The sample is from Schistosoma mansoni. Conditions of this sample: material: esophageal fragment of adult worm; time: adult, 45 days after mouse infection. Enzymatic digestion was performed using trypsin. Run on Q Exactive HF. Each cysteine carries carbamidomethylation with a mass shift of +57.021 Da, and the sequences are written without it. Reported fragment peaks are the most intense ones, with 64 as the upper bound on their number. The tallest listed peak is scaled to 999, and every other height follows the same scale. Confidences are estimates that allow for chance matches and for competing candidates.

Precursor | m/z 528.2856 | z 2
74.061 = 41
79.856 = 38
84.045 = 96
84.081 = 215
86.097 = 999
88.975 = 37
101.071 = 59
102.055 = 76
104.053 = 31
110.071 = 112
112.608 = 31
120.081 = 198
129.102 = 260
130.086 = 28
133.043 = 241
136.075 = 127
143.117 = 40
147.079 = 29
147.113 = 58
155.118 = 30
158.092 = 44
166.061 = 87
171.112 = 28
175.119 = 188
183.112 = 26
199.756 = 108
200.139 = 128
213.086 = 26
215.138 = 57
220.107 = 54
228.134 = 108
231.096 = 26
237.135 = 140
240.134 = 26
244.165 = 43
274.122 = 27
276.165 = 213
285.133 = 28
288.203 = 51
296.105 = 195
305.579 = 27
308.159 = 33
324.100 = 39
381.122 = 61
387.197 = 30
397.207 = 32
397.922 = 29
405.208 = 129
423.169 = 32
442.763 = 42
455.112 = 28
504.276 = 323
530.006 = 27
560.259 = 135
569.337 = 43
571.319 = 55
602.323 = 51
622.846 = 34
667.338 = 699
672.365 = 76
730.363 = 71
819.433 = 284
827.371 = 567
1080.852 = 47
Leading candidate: VHFTPGELR
Confidence in the match: secure, 99%
Elemental formula: C48H74N14O13; Error: +0.6 ppm; Share of listed intensity explained: 33%; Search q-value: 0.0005; Stretches of unproven order: V1-H2, P5-E7
Matched peaks:
ion	m/z
T immonium	74.061
E-H2O immonium	84.045
L/I immonium	86.097
E immonium	102.055
H immonium	110.071
F immonium	120.081
y1-NH3	158.092
y1	175.119
b2	237.135
y2	288.203
internal PGEL	397.207
y5	571.319
y6	672.365
y7	819.433
Looks chimeric with: GGLCYVETR, charge 2, m/z 527.75; its peaks: b3 228.134, y2 276.165, y3 405.208, y4 504.276, y5 667.338, y6 827.371